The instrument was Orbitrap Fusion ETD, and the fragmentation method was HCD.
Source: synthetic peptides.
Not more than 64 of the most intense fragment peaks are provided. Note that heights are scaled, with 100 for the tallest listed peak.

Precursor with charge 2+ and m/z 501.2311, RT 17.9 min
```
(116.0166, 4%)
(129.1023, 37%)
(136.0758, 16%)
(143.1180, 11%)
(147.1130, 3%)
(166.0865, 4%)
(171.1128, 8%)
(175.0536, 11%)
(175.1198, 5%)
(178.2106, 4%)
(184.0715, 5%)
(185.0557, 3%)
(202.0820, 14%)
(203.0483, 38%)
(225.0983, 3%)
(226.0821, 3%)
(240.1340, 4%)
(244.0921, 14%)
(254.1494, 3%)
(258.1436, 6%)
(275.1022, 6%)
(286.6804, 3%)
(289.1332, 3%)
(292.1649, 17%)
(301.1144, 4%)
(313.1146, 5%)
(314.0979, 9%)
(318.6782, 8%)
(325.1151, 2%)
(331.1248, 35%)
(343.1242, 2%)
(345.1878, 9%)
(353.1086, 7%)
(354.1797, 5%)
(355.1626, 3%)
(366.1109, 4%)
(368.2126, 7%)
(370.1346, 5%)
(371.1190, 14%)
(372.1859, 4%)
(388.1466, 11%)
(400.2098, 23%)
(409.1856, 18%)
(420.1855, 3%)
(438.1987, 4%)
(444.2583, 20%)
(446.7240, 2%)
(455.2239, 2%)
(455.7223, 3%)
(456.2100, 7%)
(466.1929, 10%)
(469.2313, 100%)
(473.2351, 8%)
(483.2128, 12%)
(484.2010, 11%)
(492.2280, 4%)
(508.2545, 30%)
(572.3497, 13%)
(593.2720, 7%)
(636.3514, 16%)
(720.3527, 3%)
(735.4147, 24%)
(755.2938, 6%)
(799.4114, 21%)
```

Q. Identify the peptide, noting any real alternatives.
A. (ac)-C(cam)YKVSM(ox)R (fairly high)

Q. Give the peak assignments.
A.
136.08 → Imm-Y
175.05 → a1
175.12 → y1
203.05 → b1
286.68 → y5-64(2+)
318.68 → y5(2+)
345.19 → y3-64
366.11 → b2
368.21 → y6-64(2+)
400.21 → y6(2+)
409.19 → y3
444.26 → y4-64
469.23 → prec-64(2+)
492.23 → prec-18(2+)
508.25 → y4
572.35 → y5-64
593.27 → b4
636.35 → y5
735.41 → y6-64
799.41 → y6

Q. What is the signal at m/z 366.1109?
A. At m/z 366.1109: b2, corresponding to the first 2 residues (CY), charge 1+.

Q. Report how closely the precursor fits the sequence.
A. Error in ppm: +0.6 (calculated m/z 501.2308).